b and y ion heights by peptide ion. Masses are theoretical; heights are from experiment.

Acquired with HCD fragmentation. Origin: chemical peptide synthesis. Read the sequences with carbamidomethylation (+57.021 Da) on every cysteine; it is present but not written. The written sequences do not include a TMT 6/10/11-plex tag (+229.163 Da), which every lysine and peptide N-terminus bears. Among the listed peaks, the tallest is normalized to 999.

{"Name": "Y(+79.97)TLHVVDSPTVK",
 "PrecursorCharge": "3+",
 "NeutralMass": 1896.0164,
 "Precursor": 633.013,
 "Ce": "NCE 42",
 "ms2": [[337.226, 60, "y4++"], [376.276, 879, "y1+"], [412.699, 999, "b4++"], [462.233, 130, "b5++"], [473.200, 110, "b1+"], [475.344, 320, "y2+"], [511.767, 40, "b6++"], [569.281, 110, "b7++"], [574.248, 380, "b2+"], [576.392, 230, "y3+"], [673.445, 470, "y4+"], [687.332, 989, "b3+"], [760.477, 270, "y5+"], [824.391, 260, "b4+"], [875.504, 190, "y6+"], [974.572, 120, "y7+"]]}